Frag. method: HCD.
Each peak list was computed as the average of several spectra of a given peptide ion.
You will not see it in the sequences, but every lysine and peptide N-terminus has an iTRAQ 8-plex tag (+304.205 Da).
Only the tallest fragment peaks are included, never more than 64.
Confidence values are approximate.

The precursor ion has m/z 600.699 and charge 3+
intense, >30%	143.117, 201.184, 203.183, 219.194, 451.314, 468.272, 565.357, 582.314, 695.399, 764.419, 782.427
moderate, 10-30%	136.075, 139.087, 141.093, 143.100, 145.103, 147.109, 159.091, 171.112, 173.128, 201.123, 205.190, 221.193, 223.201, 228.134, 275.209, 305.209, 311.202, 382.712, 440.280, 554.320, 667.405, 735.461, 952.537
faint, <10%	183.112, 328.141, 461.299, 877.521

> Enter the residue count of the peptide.
Peptide length = 11 residues.

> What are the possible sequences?
YNLSLGLGLNK
Confidence: 0.99

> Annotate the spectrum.
136.075 Y immonium, 143.117 int LG-CO, 171.112 int LG, 173.128 int LS-CO, 183.112 int LS-H2O, 201.123 int LS, 228.134 int NL, 305.209 intact tag, 440.280 a1, 451.314 y1, 468.272 b1, 554.320 a2, 565.357 y2, 582.314 b2, 667.405 a3, 695.399 b3, 735.461 y4, 764.419 b4-H2O, 782.427 b4, 952.537 b6